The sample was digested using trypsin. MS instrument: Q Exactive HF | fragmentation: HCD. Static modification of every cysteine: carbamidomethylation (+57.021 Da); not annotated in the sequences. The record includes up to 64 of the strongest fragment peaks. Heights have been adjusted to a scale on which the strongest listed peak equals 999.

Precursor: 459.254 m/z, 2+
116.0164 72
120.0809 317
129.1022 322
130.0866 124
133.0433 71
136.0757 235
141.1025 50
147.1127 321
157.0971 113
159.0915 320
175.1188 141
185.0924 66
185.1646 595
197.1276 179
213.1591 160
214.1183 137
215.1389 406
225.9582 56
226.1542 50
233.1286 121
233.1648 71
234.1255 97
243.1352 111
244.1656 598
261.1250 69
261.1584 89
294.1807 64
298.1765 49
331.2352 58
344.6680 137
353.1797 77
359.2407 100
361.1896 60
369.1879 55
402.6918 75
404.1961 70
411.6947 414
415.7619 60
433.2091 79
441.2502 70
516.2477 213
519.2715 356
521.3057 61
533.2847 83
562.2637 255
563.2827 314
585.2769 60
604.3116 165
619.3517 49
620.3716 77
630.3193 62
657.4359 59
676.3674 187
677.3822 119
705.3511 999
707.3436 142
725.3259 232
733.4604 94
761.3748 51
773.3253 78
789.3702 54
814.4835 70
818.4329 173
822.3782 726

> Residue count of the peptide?
A total of 7 residues.

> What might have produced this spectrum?
* VLWCAIR | 0.99

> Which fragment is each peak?
y(5) = 705.35 | a(2) = 185.16 | y(4) = 519.27 | imm. W = 159.09 | y(6) = 818.43 | b(2) = 213.16 | y(1) = 175.12 | y(5)-NH3++ = 344.67 | y(3) = 359.24 | y(5)++ = 353.18 | imm. C(cam) = 133.04